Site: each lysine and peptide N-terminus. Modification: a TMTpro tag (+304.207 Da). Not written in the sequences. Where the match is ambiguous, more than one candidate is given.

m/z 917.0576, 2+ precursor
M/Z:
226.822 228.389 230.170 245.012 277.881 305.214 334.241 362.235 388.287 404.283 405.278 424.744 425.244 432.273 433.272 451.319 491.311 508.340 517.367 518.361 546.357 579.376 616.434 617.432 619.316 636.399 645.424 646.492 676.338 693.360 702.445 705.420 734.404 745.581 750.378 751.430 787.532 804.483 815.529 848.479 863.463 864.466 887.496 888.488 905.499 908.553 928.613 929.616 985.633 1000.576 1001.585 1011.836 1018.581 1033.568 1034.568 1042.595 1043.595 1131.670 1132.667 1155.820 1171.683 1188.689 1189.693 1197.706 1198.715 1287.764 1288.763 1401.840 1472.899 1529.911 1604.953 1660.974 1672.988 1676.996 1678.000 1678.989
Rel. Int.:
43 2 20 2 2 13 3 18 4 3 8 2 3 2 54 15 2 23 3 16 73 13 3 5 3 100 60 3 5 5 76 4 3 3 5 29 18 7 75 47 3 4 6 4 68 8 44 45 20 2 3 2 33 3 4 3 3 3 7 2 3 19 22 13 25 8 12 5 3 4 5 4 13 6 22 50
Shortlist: {"GAIVGIIGPN[Deamidated]GAGK": "very strong, 99%"}
Formula: C70[13C]14H143N17[15N]4O23
Theoretical neutral mass: 1832.1017 Da
Mass error: -0.6 ppm
Explained intensity: 75%
Bonds covered: 13 of 13
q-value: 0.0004
Residues whose order the peaks leave open: none
Labelled peaks: 305.214 cleaved tag | 334.241 a1 | 362.235 b1 | 405.278 a2 | 433.272 b2 | 451.319 y1 | 491.311 y2-NH3 | 508.340 y2 | 518.361 a3 | 546.357 b3 | 579.376 y3 | 617.432 a4 | 636.399 y4 | 645.424 b4 | 702.445 b5 | 734.404 y5-NH3 | 751.430 y5 | 787.532 a6 | 815.529 b6 | 848.479 y6 | 905.499 y7 | 928.613 b7 | 929.616 b7 isotope | 985.633 b8 | 1018.581 y8 | 1131.670 y9 | 1188.689 y10 | 1189.693 y10 isotope | 1197.706 b10 | 1287.764 y11 | 1288.763 y11 isotope

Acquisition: Proteolysis: trypsin. What were the spectra measured on? Orbitrap Fusion Lumos.